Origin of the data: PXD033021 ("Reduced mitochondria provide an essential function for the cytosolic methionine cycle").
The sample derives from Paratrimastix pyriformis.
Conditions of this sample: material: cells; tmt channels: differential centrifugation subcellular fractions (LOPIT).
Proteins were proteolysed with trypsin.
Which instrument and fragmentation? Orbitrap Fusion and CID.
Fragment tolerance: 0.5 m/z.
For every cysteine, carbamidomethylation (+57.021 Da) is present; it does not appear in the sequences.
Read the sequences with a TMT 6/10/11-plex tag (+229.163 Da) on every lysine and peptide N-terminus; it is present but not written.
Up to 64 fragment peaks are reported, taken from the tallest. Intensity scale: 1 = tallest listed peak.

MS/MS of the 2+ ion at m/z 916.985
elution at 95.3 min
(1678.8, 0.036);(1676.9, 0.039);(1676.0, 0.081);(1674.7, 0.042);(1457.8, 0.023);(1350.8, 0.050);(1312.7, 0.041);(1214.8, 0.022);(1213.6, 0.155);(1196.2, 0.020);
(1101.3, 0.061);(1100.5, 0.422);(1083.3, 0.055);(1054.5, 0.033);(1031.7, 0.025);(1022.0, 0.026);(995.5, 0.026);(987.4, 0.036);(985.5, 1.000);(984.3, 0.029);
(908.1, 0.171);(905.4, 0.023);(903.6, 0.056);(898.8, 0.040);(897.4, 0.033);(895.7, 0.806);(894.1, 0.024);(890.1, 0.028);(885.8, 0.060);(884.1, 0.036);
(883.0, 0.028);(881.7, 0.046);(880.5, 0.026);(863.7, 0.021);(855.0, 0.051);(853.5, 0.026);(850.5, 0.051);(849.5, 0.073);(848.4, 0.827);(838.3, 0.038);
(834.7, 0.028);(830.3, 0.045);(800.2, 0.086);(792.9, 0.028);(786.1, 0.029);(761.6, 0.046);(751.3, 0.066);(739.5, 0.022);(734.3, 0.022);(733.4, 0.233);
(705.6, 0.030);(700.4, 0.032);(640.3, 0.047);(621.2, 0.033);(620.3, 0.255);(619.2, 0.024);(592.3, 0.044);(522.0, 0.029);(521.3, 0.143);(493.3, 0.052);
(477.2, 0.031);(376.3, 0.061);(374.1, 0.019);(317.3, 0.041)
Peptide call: SGFVIN[Deamidated]GQCYTK, probability 99%
Mods: deamidation on N6
Chemical formula: C76[13C]8H131N17[15N]2O24S
Calculated mass: 1831.9544 Da
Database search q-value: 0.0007
Source protein: Oxysterol-binding protein-related protein 8 (PAPYR_5827, A0ABQ8UJ28)
Protein positions: 196-207
Neutral mass: 1831.955 Da
Identified fragments:
(1678.8, 0.036) <?>;(1676.9, 0.039) <?>;(1676.0, 0.081) <?>;(1674.7, 0.042) <?>;(1457.8, 0.023) <b11>;(1350.8, 0.050) <?>;(1312.7, 0.041) <y9>;(1214.8, 0.022) <?>;(1213.6, 0.155) <y8>;(1196.2, 0.020) <?>;
(1101.3, 0.061) <?>;(1100.5, 0.422) <y7>;(1083.3, 0.055) <?>;(1054.5, 0.033) <?>;(1031.7, 0.025) <?>;(1022.0, 0.026) <?>;(995.5, 0.026) <?>;(987.4, 0.036) <?>;(985.5, 1.000) <y6>;(984.3, 0.029) <?>;
(908.1, 0.171) <p-H2O++>;(905.4, 0.023) <b7>;(903.6, 0.056) <?>;(898.8, 0.040) <?>;(897.4, 0.033) <?>;(895.7, 0.806) <?>;(894.1, 0.024) <?>;(890.1, 0.028) <?>;(885.8, 0.060) <?>;(884.1, 0.036) <?>;
(883.0, 0.028) <?>;(881.7, 0.046) <?>;(880.5, 0.026) <?>;(863.7, 0.021) <?>;(855.0, 0.051) <?>;(853.5, 0.026) <?>;(850.5, 0.051) <?>;(849.5, 0.073) <b6 13C>;(848.4, 0.827) <b6>;(838.3, 0.038) <?>;
(834.7, 0.028) <?>;(830.3, 0.045) <?>;(800.2, 0.086) <y4>;(792.9, 0.028) <?>;(786.1, 0.029) <?>;(761.6, 0.046) <?>;(751.3, 0.066) <?>;(739.5, 0.022) <?>;(734.3, 0.022) <b5 13C>;(733.4, 0.233) <b5>;
(705.6, 0.030) <?>;(700.4, 0.032) <?>;(640.3, 0.047) <y3>;(621.2, 0.033) <b4 13C>;(620.3, 0.255) <b4>;(619.2, 0.024) <?>;(592.3, 0.044) <a4>;(522.0, 0.029) <?>;(521.3, 0.143) <b3>;(493.3, 0.052) <?>;
(477.2, 0.031) <y2>;(376.3, 0.061) <y1>;(374.1, 0.019) <b2>;(317.3, 0.041) <?>